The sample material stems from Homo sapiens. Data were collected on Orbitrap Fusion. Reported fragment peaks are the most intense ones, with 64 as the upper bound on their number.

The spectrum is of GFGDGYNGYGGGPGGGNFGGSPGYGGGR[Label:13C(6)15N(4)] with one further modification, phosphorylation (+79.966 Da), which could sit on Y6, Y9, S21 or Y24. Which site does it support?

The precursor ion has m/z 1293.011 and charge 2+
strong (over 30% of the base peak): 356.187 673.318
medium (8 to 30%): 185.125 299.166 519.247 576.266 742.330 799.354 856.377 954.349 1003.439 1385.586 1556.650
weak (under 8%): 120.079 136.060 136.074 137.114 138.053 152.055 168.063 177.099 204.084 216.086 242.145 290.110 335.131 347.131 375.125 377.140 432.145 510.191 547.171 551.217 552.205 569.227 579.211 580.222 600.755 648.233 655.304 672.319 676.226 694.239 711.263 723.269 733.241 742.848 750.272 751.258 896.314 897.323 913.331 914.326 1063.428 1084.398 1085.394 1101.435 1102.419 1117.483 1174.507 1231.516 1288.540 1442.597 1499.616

With the modification on S21 there is a fit to y5 at 519.247, y6 at 576.266 and y7 at 673.318; with it on Y24 there is not. Putting the modification on S21 matches y9 at 897.323, y10 at 954.349 and b12 at 1102.419; putting it on Y9 does not. A fit to b7 at 711.263, y9 at 897.323 and y10 at 954.349 is obtained with S21 and not with Y6. Site: S21. Peptide: GFGDGYNGYGGGPGGGNFGGS[Phospho]PGYGGGR[Label:13C(6)15N(4)].

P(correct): 99%
Peak identities:
673.318: y7
356.187: y4
856.377: y10-H3PO4
1385.586: y16-H3PO4
799.354: y9-H3PO4
1003.439: y11-H3PO4
299.166: y3
519.247: y5
1556.650: y19-H3PO4
954.349: y10
742.330: y8-H3PO4
576.266: y6
185.125: y1
694.239: b7-NH3
136.074: immonium Y
1442.597: y17-H3PO4
242.145: y2
579.211: b6-H2O
751.258: b8-NH3
1231.516: y14-H3PO4
335.131: internal-GYN
1499.616: y18-H3PO4
750.272: b8-H2O
1174.507: y13-H3PO4
914.326: b9-NH3
897.323: y9
711.263: b7
1117.483: y12-H3PO4
120.079: immonium F
377.140: b4
177.099: a2
1102.419: b12
1085.394: b12-NH3
913.331: b9-H2O
1288.540: y15-H3PO4
1101.435: y11
580.222: b6-H2O iso1
1084.398: b12-H2O